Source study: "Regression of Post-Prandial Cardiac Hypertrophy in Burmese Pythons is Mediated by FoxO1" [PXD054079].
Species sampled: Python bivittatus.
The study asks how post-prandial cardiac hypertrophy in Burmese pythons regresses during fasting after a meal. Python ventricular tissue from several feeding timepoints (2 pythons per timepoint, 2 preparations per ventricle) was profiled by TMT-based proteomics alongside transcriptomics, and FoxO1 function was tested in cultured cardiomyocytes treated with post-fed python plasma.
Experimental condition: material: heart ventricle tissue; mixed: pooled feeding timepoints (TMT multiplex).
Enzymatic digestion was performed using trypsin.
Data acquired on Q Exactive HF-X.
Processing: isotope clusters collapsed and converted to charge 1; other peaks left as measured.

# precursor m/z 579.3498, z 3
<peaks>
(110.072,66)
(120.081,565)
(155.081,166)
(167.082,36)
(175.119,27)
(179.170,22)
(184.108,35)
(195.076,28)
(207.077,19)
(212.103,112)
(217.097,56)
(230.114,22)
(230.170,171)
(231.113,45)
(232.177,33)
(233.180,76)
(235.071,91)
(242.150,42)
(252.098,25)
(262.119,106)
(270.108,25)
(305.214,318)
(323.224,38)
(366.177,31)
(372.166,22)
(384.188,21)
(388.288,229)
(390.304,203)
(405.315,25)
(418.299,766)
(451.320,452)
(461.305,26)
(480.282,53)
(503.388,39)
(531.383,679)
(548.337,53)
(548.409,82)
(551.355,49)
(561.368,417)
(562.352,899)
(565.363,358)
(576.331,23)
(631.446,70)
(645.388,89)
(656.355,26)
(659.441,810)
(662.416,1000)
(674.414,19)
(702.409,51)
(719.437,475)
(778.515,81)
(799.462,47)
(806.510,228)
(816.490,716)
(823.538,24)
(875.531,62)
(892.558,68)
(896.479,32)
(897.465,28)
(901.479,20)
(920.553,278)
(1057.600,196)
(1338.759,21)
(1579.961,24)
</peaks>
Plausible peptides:
#1 (tmtpro)-IIQFNPGPNK(tmtpro) (confidence 0.99)
Molecular formula: C68[13C]14H132N16[15N]4O20
Matched intensity: 74%
Bonds covered: 9 of 9
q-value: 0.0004
Protein's organism: Python bivittatus
What each peak is: 451.320 is y1, 565.363 is y2, 662.416 is y3, 719.437 is y4, 816.490 is y5, 418.299 is b1, 531.383 is b2, 659.441 is b3, 806.510 is b4, 920.553 is b5, 548.337 is y2-NH3, 645.388 is y3-NH3, 702.409 is y4-NH3, 799.462 is y5-NH3, 1057.600 is b7-NH3, 390.304 is a1, 503.388 is a2, 631.446 is a3, 778.515 is a4, 892.558 is a5, 155.081 is PG internal, 184.108 is NP-CO internal, 212.103 is NP internal, 242.150 is IQ internal, 262.119 is FN internal, 366.177 is NPGP internal, 120.081 is immonium F, 305.214 is intact tag